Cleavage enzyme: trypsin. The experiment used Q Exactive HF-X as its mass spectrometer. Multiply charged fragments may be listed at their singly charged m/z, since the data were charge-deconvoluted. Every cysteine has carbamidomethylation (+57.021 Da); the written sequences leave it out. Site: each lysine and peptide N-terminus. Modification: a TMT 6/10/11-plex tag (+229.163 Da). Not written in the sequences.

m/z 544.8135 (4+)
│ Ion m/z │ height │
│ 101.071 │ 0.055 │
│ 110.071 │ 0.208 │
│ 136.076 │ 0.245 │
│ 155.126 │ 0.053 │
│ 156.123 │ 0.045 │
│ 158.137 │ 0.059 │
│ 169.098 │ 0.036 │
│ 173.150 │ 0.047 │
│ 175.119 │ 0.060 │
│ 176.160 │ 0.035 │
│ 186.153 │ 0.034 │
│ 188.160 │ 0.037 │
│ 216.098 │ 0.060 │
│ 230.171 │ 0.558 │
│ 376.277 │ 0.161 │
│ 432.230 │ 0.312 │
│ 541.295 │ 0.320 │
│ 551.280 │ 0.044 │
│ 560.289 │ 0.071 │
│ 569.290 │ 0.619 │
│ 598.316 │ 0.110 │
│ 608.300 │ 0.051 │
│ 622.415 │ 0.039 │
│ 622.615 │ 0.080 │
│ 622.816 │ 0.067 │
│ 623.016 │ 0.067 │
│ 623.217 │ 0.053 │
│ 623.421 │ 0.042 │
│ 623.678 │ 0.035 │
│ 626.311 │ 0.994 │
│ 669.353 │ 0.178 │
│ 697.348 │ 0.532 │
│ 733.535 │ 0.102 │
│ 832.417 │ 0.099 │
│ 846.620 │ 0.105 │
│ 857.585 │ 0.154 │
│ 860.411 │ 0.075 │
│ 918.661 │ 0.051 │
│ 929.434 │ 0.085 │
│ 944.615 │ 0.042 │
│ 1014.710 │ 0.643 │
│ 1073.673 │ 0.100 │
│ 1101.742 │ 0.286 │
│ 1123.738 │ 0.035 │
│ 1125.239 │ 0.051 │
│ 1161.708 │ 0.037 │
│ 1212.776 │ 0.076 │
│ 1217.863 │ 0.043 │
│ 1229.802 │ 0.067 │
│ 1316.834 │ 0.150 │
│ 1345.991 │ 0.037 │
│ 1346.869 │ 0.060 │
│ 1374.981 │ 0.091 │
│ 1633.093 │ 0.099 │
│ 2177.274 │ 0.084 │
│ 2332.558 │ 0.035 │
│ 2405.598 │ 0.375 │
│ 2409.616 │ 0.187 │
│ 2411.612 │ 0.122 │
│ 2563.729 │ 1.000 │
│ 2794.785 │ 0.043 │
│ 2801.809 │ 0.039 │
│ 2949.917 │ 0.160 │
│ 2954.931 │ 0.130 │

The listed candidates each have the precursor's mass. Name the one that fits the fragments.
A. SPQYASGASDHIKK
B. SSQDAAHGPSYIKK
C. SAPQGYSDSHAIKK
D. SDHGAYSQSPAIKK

Option D. b and y ions with a match: 3 for A, 3 for B, 3 for C and 12 for D.

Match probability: 0.99
Interpreted peaks: 376.277 [y1], 733.535 [y2], 846.620 [y3], 1014.710 [y5], 1101.742 [y6], 1229.802 [y7], 1316.834 [y8], 432.230 [b2], 569.290 [b3], 626.311 [b4], 697.348 [b5], 860.411 [b6], 1212.776 [y7-NH3], 551.280 [b3-H2O], 608.300 [b4-H2O], 929.434 [b7-H2O], 541.295 [a3], 598.316 [a4], 669.353 [a5], 832.417 [a6], 169.098 [int(PA)], 216.098 [int(SQ)], 101.071 [immonium Q], 110.071 [immonium H], 136.076 [immonium Y], 230.171 [cleaved tag]